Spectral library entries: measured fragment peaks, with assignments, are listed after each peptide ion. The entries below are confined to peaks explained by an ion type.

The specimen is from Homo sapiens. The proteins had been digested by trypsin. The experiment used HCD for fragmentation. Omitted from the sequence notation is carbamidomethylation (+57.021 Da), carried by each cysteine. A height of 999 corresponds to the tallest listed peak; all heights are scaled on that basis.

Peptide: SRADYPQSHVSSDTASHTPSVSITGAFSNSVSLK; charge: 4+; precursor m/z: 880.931
110.072 ... 302 immonium H / 120.081 ... 64 immonium F / 147.113 ... 87 y1
266.150 ... 91 int(PSV-H2O) / 284.159 ... 62 int(PSV) / 347.230 ... 230 y3
371.192 ... 78 int(PSVS) / 430.205 ... 345 b4 / 512.733 ... 207 b9-H2O++
521.740 ... 550 b9++ / 533.331 ... 82 y5 / 555.792 ... 109 y11++
571.273 ... 562 b10++ / 593.269 ... 160 b5 / 609.609 ... 231 b17+++
614.791 ... 164 b11++ / 643.291 ... 833 b18+++ / 647.374 ... 130 y6
704.657 ... 200 b20+++ / 715.823 ... 182 b13++ / 734.404 ... 375 y7
737.672 ... 225 b21+++ / 766.345 ... 77 b14++ / 766.686 ... 494 b22+++
797.429 ... 263 y16++ / 797.929 ... 294 y16++ isotope / 801.863 ... 75 b15++
802.362 ... 100 b15++ isotope / 804.382 ... 128 b23+++ / 818.381 ... 125 b7
836.376 ... 194 b16-H2O++ / 838.063 ... 244 b24+++ / 845.383 ... 181 b16++
857.065 ... 152 b25+++ / 876.429 ... 374 precursor-H2O++++ / 876.678 ... 918 precursor-NH3++++
876.928 ... 657 precursor-NH3++++ isotope / 887.407 ... 99 b8-H2O / 904.907 ... 103 b17-H2O++
905.407 ... 303 b8 / 913.910 ... 169 b17++ / 914.412 ... 226 b17++ isotope
952.512 ... 240 y9 / 955.421 ... 196 b18-H2O++ / 964.434 ... 405 b18++
1009.534 ... 855 y10 / 1056.471 ... 81 b20++ / 1106.007 ... 91 b21++
1110.582 ... 999 y11 / 1140.510 ... 221 b22-H2O++ / 1149.524 ... 180 b22++
1181.576 ... 102 y24-H2O++ / 1190.589 ... 253 y24++ / 1197.566 ... 102 b23-NH3++
1206.072 ... 85 b23++ / 1223.665 ... 216 y12 / 1240.122 ... 80 y25++
1310.693 ... 398 y13 / 1593.854 ... 470 y16
Confidence in the match: 0.99

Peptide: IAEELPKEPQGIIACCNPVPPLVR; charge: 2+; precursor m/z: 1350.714
185.128 ... 79 b2 / 201.087 ... 90 int(AE) / 226.118 ... 43 int(PQ)
226.154 ... 322 int(PK) / 314.168 ... 38 b3 / 330.129 ... 118 int(AEE)
355.196 ... 117 int(PKE) / 443.213 ... 276 b4 / 484.321 ... 44 y4
528.301 ... 95 a5 / 556.293 ... 101 b5 / 564.351 ... 81 y5-NH3
581.375 ... 738 y5 / 777.496 ... 155 y7 / 882.492 ... 44 a8
892.466 ... 130 b8-H2O / 895.965 ... 128 y16++ / 910.485 ... 633 b8
1064.564 ... 41 y19-NH3++ / 1073.070 ... 608 y19++ / 1129.612 ... 117 y20++
1135.586 ... 77 b10 / 1194.596 ... 41 y10-NH3 / 1282.633 ... 173 y11
1341.701 ... 87 precursor-H2O++ / 1395.725 ... 171 y12 / 1565.803 ... 176 y14
1790.934 ... 999 y16 / 1919.984 ... 477 y17 / 2020.990 ... 37 b18
2120.062 ... 146 b19 / 2145.138 ... 289 y19
Confidence in the match: 0.99

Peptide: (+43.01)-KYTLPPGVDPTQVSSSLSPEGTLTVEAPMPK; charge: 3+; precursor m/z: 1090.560
226.154 ... 68 y2-H2O / 227.102 ... 139 int(PE) / 230.113 ... 39 int(TQ)
244.165 ... 449 y2 / 318.145 ... 54 b2-NH3 / 327.167 ... 51 int(PTQ)
335.172 ... 155 b2 / 418.207 ... 329 b3-H2O / 419.194 ... 142 b3-NH3
436.219 ... 227 b3 / 442.194 ... 52 int(DPTQ) / 466.230 ... 483 int(PPGVD)
472.257 ... 440 y4 / 531.293 ... 368 b4-H2O / 543.296 ... 302 y5
549.300 ... 221 b4 / 662.331 ... 45 b12-NH3++ / 672.339 ... 174 y6
685.355 ... 292 y13++ / 728.869 ... 34 y14++ / 771.402 ... 79 y7
872.458 ... 301 y8 / 898.455 ... 130 b17-H2O++ / 899.499 ... 252 b8
985.530 ... 152 y9 / 1014.528 ... 78 b9 / 1134.546 ... 68 b22-NH3++
1143.599 ... 135 y11 / 1272.642 ... 50 y12 / 1351.688 ... 70 y13-H2O
1352.692 ... 256 y13-NH3 / 1361.190 ... 146 y27++ / 1369.701 ... 999 y13
1456.731 ... 488 y14 / 1830.910 ... 76 y18
Confidence in the match: 0.98

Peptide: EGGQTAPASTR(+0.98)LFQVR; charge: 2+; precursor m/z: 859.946
120.081 ... 40 immonium F / 141.103 ... 35 int(AP-CO) / 155.082 ... 24 int(TA-H2O)
158.093 ... 17 y1-NH3 / 169.061 ... 43 b2-H2O / 169.097 ... 30 int(AP)
173.092 ... 44 int(TA) / 175.119 ... 67 y1 / 186.087 ... 72 int(GQ)
187.072 ... 25 b2 / 243.109 ... 153 int(GGQ) / 256.130 ... 27 int(PAS)
269.125 ... 62 int(GQT-H2O) / 270.144 ... 52 int(TAP) / 274.188 ... 42 y2
287.136 ... 43 int(GQT) / 344.157 ... 41 a4 / 354.141 ... 91 b4-H2O
372.152 ... 45 b4 / 402.245 ... 52 y3 / 455.188 ... 129 b5-H2O
473.199 ... 25 b5 / 526.225 ... 93 b6-H2O / 544.236 ... 68 b6
549.314 ... 84 y4 / 588.330 ... 30 y10++ / 662.400 ... 87 y5
802.449 ... 18 y6-NH3 / 819.478 ... 41 y6 / 920.527 ... 55 y7
1007.568 ... 76 y8 / 1078.602 ... 50 y9 / 1158.627 ... 253 y10-NH3
1175.653 ... 999 y10 / 1229.660 ... 51 y11-NH3 / 1246.690 ... 163 y11
1347.737 ... 72 y12
Confidence in the match: 0.99